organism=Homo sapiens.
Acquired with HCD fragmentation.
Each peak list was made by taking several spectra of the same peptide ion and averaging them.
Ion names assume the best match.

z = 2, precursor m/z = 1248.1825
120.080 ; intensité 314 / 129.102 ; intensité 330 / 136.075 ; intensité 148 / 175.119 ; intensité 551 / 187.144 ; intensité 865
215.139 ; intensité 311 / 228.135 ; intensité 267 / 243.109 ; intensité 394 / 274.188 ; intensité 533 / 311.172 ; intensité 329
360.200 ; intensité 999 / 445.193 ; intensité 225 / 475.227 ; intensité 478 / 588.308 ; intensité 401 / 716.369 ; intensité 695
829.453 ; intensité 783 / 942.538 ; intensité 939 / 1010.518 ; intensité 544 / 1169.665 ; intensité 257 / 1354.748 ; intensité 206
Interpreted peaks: y1 = 175.12, int LT-CO = 187.14, int LT = 215.14, int LN = 228.14, int NQ = 243.11, y3 = 360.20, y4 = 475.23, y5 = 588.31, y6 = 716.37, y7 = 829.45, y8 = 942.54, y10 = 1169.67, y12 = 1354.75
Possible peptides:
* KNQILNLTTDNANILLQIDNAR | 90%
Modified residues: none; Monoisotopic mass: 2494.3503 Da; Backbone bonds with an ion: 9 of 21; Source protein: Keratin, type I cytoskeletal 10 (KRT10, P13645)